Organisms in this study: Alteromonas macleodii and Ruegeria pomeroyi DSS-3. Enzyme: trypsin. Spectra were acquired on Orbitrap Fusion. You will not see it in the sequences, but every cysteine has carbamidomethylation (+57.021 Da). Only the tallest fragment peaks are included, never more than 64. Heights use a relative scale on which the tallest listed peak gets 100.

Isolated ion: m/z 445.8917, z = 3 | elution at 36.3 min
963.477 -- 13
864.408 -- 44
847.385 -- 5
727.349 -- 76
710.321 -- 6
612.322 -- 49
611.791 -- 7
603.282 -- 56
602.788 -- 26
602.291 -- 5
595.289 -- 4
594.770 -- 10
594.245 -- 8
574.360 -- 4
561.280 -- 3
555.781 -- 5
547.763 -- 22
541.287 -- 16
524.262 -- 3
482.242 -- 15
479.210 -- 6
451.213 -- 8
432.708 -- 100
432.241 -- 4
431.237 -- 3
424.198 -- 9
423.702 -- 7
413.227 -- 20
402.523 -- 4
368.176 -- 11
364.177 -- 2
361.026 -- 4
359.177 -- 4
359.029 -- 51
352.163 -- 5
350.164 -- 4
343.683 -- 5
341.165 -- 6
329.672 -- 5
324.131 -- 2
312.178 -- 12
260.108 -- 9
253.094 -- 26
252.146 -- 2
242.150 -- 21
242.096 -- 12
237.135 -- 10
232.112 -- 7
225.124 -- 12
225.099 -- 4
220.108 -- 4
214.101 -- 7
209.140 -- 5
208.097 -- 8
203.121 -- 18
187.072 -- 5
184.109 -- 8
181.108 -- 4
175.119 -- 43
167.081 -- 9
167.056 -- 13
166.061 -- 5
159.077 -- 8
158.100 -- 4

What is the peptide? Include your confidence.
#1 IQMVHDAQTHR, probability 99%

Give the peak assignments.
432.708 = y7++ | 727.349 = y6 | 603.282 = y10-NH3++ | 612.322 = y5 | 864.408 = y7 | 175.119 = y1 | 602.788 = y10-H2O++ | 253.094 = int(HD) | 547.763 = y9++ | 242.150 = b2 | 413.227 = y3 | 541.287 = y4 | 482.242 = y8++ | 963.477 = y8 | 225.124 = b2-NH3 | 312.178 = y2 | 368.176 = int(MVH) | 237.135 = int(VH) | 260.108 = int(QM) | 424.198 = y7-NH3++ | 159.077 = int(DA-CO) | 232.112 = int(QM-CO) | 423.702 = y7-H2O++ | 611.791 = y10++ | 710.321 = y6-NH3 | 352.163 = int(VHD) | 187.072 = int(DA) | 847.385 = y7-NH3 | 209.140 = int(VH-CO) | 359.177 = int(QMV) | 225.099 = int(HD-CO) | 524.262 = y4-NH3 | 324.131 = int(HDA) | 364.177 = y6++

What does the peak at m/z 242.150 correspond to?
The signal at m/z 242.150 is annotated b2: the first 2 residues (IQ), charge 1+.

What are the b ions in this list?
b2.

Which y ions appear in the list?
y1, y2, y3, y4, y5, y6, y7, y8, y9 and y10.